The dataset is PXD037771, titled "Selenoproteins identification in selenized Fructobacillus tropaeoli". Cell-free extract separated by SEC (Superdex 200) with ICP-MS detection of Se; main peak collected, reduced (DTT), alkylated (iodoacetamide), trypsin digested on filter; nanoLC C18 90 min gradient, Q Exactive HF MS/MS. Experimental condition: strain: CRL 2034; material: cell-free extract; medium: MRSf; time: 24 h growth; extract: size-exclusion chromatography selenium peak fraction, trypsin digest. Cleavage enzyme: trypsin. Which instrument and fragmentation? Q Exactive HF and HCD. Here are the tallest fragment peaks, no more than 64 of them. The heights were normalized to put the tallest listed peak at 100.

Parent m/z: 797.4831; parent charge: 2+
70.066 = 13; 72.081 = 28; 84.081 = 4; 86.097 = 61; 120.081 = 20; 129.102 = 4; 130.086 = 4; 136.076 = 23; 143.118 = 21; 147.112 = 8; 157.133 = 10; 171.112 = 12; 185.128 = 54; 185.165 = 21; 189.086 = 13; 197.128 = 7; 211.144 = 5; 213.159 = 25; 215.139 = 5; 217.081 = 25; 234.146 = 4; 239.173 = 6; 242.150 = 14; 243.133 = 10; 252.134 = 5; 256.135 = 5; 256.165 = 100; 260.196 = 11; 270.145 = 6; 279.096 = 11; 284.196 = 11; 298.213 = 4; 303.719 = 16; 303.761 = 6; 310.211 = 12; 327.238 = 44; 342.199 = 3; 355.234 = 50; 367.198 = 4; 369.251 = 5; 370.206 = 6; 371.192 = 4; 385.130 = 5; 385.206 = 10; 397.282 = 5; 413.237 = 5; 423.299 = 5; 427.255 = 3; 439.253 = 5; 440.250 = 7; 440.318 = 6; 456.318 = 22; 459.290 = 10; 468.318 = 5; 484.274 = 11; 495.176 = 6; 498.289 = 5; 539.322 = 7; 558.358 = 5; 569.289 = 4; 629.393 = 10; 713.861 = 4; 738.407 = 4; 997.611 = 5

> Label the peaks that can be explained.
256.17: b3, 86.10: imm L/I, 185.13: b2, 355.23: b4, 327.24: a4, 72.08: imm V, 213.16: internal VI, 143.12: internal AV-CO, 185.17: internal VI-CO, 242.15: internal AAV, 70.07: imm P, 171.11: internal AV, 284.20: internal AVI, 260.20: y2, 243.13: internal IE, 157.13: a2, 459.29: y4, 629.39: y6, 147.11: y1, 440.25: internal PTAVA, 270.15: internal PTA, 370.21: internal AVQA, 252.13: internal PTA-H2O, 468.32: b5, 558.36: y5, 997.61: y10, 215.14: internal IE-CO, 439.25: internal VIEP, 413.24: internal AVIE, 129.10: y1-H2O, 84.08: imm K-NH3, 130.09: y1-NH3, 342.20: internal VIE

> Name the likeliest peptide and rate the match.
LAAVIEPTAVAVQAIK
P(correct): 99%

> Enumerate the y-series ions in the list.
y1, y2, y4, y5, y6 and y10.

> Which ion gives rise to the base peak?
The ion b3 accounts for m/z 256.165: the first 3 residues (LAA), charge 1+.